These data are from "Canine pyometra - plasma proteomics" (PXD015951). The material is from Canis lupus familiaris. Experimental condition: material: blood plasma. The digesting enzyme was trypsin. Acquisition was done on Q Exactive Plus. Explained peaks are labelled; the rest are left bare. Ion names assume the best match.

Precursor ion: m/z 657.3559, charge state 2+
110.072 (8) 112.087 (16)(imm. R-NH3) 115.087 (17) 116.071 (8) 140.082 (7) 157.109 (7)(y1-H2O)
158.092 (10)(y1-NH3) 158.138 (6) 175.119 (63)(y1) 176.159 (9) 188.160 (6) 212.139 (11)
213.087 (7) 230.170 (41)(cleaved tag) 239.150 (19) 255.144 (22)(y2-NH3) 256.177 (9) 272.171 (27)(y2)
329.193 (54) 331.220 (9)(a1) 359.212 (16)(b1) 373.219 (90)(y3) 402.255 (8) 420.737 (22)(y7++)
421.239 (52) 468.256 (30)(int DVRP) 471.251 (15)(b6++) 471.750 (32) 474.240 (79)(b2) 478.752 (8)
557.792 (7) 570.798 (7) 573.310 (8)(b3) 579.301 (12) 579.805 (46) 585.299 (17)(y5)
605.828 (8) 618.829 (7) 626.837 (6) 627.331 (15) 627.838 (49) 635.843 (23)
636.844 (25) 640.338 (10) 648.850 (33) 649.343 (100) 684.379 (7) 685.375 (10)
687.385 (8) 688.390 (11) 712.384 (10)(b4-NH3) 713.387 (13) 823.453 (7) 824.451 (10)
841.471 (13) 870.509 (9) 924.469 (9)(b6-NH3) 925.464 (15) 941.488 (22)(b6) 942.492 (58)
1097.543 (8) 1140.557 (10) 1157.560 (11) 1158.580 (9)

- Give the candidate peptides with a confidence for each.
  [+229.1629]-EDVRPDTPR
Chance of being right: 99%

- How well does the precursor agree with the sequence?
  The m/z calculates to 657.3542, so the error is +2.6 ppm.

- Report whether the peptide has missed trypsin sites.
  No site was missed.

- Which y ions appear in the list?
  y1, y2, y3, y5 and y7.